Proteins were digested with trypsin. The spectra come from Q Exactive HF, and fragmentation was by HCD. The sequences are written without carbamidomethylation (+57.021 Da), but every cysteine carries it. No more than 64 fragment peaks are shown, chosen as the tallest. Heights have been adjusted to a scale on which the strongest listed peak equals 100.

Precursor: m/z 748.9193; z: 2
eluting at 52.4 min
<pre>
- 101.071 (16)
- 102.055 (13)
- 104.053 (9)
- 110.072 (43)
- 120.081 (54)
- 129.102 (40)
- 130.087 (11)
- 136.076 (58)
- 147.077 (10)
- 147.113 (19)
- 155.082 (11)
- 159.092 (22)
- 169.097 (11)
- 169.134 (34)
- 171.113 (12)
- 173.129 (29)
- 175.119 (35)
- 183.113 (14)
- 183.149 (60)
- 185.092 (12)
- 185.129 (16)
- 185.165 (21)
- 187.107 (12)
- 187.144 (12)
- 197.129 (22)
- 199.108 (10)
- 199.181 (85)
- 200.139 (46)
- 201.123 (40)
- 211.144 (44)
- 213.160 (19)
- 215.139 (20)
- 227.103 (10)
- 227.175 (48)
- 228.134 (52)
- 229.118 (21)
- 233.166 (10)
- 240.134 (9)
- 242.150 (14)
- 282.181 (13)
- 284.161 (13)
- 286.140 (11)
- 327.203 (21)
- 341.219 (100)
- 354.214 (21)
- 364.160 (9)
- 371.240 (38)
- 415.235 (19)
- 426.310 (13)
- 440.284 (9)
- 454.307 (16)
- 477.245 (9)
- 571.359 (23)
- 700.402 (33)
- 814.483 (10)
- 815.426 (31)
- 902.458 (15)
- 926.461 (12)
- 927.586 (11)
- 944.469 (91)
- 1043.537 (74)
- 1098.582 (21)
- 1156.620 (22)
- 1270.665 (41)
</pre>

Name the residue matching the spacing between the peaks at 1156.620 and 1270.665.
Here the gap is 114.045, a match for asparagine (N) with its residue mass of 114.043.

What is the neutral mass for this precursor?
Neutral mass: 1495.824 Da; formula: (m/z − 1.00728) × 2.

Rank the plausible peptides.
LINLVEDESLPVR - 0.99

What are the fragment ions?
mz,ion
175.12,y1
371.24,y3
571.36,y5
700.40,y6
815.43,y7
944.47,y8
1043.54,y9
1156.62,y10
1270.67,y11
227.18,b2
341.22,b3
454.31,b4
354.21,y3-17
926.46,y8-18
199.18,a2
426.31,a4
327.20,internal-NLV
440.28,internal-INLV
102.06,immonium E

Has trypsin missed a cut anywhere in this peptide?
It has none.